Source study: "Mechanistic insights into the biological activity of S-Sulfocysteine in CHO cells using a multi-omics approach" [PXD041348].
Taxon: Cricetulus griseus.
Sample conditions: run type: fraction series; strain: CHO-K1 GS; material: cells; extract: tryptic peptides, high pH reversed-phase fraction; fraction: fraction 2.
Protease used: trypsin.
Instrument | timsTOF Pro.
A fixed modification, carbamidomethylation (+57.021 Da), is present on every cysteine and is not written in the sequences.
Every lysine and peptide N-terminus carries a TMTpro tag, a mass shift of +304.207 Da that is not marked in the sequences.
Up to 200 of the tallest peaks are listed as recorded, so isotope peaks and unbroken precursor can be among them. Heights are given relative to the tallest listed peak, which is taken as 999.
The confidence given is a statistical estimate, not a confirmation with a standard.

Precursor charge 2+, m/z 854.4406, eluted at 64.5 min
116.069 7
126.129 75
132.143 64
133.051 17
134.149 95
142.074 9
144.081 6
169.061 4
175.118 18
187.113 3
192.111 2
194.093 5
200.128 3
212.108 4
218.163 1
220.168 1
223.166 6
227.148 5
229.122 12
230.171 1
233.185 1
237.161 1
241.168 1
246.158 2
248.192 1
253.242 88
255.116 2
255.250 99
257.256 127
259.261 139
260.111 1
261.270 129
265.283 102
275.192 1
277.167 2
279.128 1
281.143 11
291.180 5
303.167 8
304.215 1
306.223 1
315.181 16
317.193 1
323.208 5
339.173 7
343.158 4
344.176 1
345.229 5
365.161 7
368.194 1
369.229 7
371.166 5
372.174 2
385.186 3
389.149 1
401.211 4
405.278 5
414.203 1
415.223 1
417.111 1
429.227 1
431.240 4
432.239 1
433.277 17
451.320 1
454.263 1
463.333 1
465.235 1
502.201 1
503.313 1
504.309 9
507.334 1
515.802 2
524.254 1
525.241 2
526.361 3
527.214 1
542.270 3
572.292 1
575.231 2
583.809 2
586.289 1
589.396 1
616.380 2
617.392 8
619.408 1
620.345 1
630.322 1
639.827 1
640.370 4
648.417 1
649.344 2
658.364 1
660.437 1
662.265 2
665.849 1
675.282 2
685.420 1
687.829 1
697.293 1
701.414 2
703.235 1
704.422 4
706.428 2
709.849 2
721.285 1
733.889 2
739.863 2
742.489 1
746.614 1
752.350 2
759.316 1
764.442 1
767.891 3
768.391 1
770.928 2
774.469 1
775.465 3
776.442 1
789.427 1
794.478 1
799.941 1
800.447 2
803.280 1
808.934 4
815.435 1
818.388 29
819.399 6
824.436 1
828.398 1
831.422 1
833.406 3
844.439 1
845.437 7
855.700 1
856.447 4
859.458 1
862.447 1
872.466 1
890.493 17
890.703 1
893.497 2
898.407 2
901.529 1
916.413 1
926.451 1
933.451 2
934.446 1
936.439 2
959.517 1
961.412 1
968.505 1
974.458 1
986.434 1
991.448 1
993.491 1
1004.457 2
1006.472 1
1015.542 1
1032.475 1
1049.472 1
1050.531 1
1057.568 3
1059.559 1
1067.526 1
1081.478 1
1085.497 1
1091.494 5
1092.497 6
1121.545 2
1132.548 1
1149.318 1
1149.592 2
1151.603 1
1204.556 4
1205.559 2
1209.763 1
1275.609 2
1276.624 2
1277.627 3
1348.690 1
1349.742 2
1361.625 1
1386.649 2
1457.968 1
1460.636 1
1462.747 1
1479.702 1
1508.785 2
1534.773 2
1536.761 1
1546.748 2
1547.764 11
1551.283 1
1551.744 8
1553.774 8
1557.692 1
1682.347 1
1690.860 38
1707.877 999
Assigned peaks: y1 = 175.118 | y2 = 246.158 | y4 = 431.240 | y6 = 658.364 | y7 = 818.388 | y9 = 1004.457 | y10 = 1091.494 | y11 = 1204.556 | y12 = 1275.609 | b1 = 433.277 | b2 = 504.309 | b3 = 617.392 | b4 = 704.422 | b5 = 775.465 | b6 = 890.493 | b7 = 1050.531 | b8 = 1149.592 | b9 = 1277.627 | b10 = 1348.690 | b11 = 1462.747 | y4-NH3 = 414.203 | y5-NH3 = 542.270 | y9-H2O = 986.434 | b6-H2O = 872.466 | b8-NH3 = 1132.548 | a1 = 405.278 | a3 = 589.396 | parent-H2O++ = 845.437 | parent = 1707.877 | reporter ion = 126.129 | reporter ion = 132.143 | reporter ion = 134.149 | y4 M+1 = 432.239 | y10 M+1 = 1092.497 | y11 M+1 = 1205.559
Candidate: QALSADCVQANAR
Assignment confidence: probable, 90%
Modified residues: only the fixed ones; Theoretical neutral mass: 1706.8695 Da; Matched intensity: 56%; Cleavages seen: 12 of 12; Stretches of unproven order: none